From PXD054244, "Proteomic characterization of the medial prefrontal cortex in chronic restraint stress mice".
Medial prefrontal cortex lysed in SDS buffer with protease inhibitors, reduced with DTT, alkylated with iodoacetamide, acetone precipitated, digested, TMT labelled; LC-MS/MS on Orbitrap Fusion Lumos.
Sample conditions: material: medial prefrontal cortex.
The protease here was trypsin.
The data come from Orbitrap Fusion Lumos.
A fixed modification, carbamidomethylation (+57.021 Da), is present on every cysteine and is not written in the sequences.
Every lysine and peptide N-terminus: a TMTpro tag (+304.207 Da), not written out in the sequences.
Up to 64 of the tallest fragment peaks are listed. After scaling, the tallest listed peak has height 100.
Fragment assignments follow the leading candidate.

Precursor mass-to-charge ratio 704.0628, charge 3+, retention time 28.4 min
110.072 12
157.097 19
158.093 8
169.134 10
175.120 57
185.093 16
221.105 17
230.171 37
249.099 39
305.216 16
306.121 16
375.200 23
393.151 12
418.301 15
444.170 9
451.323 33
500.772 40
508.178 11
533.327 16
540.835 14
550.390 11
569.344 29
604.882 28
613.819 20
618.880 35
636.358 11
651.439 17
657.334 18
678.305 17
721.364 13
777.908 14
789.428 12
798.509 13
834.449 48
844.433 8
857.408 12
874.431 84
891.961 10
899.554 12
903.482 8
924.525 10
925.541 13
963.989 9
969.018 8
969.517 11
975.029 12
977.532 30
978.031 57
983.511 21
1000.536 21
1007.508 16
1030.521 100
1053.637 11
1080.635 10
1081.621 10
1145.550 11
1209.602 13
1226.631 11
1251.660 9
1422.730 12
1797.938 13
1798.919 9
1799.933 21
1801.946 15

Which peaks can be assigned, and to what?
  1030.521 y10
  874.431 y8
  175.120 y1
  618.880 b6²⁺
  569.344 b5²⁺
  375.200 y3
  678.305 y6
  533.327 b2
  305.216 whole tag
  418.301 b1
  540.835 b4²⁺
  789.428 y12²⁺
  857.408 y8-NH3
  1145.550 y11
  158.093 y1-NH3

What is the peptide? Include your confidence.
1) LDKDGVPVSSEAER (99%)

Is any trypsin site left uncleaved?
1, on the C-terminal side of K3.

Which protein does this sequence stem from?
Endoplasmic reticulum-Golgi intermediate compartment protein 3 (Ergic3, Q9CQE7), residues 108 to 121.